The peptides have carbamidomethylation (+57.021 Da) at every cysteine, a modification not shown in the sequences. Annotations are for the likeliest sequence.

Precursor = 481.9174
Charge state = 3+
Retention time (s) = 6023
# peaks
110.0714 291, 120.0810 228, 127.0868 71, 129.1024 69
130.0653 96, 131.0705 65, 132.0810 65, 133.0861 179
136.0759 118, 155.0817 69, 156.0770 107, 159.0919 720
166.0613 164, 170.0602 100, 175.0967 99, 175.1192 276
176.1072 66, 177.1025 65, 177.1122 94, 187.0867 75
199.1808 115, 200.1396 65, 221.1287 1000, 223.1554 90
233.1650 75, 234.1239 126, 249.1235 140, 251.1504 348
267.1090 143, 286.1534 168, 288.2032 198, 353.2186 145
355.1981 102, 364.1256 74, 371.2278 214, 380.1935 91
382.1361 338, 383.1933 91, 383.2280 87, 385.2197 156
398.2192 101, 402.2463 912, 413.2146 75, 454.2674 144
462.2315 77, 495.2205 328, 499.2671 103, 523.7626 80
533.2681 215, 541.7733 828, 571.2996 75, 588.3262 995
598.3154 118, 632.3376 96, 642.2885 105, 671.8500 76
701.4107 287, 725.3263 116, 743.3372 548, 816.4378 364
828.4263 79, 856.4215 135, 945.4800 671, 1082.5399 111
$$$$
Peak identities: imm H at 110.0714; imm F at 120.0810; imm W at 159.0919; y1 at 175.1192; a2 at 221.1287; internal IH-CO at 223.1554; b2 at 249.1235; internal IH at 251.1504; internal HE at 267.1090; y4-NH3++ at 286.1534; y2 at 288.2032; internal HED-H2O at 364.1256; internal IHE at 380.1935; internal HED at 382.1361; y3-NH3 at 385.2197; internal FIH at 398.2192; y3 at 402.2463; internal IHED at 495.2205; b4 at 499.2671; y8++ at 541.7733; y4-NH3 at 571.2996; y4 at 588.3262; y9++ at 598.3154; y10++ at 671.8500; y5 at 701.4107; b6-H2O at 725.3263; b6 at 743.3372; y6 at 816.4378; a7 at 828.4263; b7 at 856.4215; y7 at 945.4800; y8 at 1082.5399
Top candidate: TFIHEDIWNIR - 0.99
Modified residues: none
Theoretical neutral mass: 1442.7306 Da
Precursor mass error: -0.2 ppm
Cleavages seen: 10 of 10
Source protein: Ribonuclease 4 (RNASE4, P34096)
Location: 72-82
Species: Homo sapiens
Precursor neutral mass: 1442.730 Da
Specificity: one end was not made by the enzyme
Residues whose order the peaks leave open: none

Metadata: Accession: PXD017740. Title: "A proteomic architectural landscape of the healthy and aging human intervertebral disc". Organism of origin: Homo sapiens. Experimental condition: material: intervertebral disc; extract: 4M guanidine hydrochloride extract, tryptic peptides; fraction: high pH reversed-phase fraction 2. Protease for the digest: trypsin. Which instrument and fragmentation? Orbitrap Fusion Lumos and HCD.